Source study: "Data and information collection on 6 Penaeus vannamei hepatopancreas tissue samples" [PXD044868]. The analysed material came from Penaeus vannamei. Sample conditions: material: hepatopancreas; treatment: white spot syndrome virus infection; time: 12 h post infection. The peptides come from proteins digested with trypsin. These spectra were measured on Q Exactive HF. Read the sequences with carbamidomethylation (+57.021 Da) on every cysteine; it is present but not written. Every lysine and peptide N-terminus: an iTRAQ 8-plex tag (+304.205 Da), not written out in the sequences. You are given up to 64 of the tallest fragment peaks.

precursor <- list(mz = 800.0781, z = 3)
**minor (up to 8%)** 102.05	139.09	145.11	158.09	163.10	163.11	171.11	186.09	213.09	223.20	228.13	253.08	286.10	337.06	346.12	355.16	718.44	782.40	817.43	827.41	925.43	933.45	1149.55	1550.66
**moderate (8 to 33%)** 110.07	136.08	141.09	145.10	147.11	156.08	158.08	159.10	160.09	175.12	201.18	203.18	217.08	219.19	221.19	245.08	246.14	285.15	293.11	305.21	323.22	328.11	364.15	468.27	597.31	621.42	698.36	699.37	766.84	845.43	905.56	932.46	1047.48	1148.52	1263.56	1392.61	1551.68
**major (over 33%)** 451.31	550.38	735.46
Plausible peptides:
#1 YETFSDTDETGLNAVK (0.99)
Molecular formula: C91[13C]14H164N24[15N]2O37
Calculated mass: 2397.2161 Da
Share of listed intensity explained: 58%
Taxon: Penaeus vannamei
Precursor neutral mass: 2397.212 Da
Residues whose order the peaks leave open: T7-D8
Peak annotations: 102.05 is Imm-E, 136.08 is Imm-Y, 158.09 is internal-NA-28, 171.11 is internal-GL, 186.09 is internal-NA, 217.08 is internal-DT, 228.13 is internal-LN, 245.08 is internal-DE, 285.15 is internal-GLN, 328.11 is internal-TDE-18, 346.12 is internal-TDE, 451.31 is y1, 468.27 is b1, 550.38 is y2, 597.31 is b2, 621.42 is y3, 698.36 is b3, 718.44 is y4-17, 735.46 is y4, 817.43 is a4, 827.41 is b4-18, 845.43 is b4, 905.56 is y6, 932.46 is b5, 1047.48 is b6, 1263.56 is b8, 1392.61 is b9, 1550.66 is b11, 1551.68 is b11 isotope